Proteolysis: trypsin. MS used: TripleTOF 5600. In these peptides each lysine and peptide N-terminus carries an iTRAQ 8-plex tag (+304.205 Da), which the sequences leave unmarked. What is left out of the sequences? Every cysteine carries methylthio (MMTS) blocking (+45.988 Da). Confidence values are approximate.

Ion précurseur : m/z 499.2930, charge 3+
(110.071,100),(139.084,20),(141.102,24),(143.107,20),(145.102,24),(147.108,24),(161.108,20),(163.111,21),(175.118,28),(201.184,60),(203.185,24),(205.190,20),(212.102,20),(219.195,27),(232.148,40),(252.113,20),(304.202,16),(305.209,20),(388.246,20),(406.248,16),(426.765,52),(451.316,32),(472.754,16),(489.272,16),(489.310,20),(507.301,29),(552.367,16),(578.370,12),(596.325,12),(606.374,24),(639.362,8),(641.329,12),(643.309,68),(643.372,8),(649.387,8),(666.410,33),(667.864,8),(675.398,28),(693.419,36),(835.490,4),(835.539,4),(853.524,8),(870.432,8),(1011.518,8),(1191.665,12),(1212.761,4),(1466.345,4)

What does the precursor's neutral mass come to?
1494.857 Da, the result of (m/z minus 1.00728) times 3.

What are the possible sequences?
TTVSHNTK (secure)

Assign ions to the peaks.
{"110.071": "imm H", "305.209": "tag ion", "451.316": "y1", "472.754": "b6 2+", "507.301": "b2", "552.367": "y2", "606.374": "b3", "649.387": "y3-NH3", "666.410": "y3", "675.398": "b4-H2O", "693.419": "b4"}

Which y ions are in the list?
y1, y2 and y3.

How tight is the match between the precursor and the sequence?
m/z (calc) = 499.2945; error = -2.9 ppm.